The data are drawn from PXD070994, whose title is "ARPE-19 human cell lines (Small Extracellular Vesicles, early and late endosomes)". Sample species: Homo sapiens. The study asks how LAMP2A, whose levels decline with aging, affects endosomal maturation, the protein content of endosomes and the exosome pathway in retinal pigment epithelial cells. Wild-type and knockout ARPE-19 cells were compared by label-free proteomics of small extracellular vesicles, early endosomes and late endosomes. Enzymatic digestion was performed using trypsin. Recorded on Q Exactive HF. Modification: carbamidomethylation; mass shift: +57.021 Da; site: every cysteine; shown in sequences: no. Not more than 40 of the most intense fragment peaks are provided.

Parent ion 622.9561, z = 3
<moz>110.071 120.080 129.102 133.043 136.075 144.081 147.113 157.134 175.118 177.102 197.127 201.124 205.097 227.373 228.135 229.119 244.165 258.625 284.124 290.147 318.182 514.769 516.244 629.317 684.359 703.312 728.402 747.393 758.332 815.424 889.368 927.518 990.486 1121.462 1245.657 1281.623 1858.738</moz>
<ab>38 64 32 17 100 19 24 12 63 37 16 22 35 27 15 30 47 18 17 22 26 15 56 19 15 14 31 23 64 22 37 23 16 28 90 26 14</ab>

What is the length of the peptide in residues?
A total of 15 residues.

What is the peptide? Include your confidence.
  RLEEDDMYSVLPEDR (99%)

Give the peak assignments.
Imm-Y = 136.075; y(1) = 175.118; y(4)^2+ = 258.625; y(2) = 290.147; y(4) = 516.244; y(5) = 629.317; y(6) = 728.402; b(6) = 758.332; y(7) = 815.424; b(7) = 889.368; b(9)-H2O = 1121.462

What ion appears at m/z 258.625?
m/z 258.625 is due to y(4)^2+, that is, the last 4 residues (PEDR), charge 2+.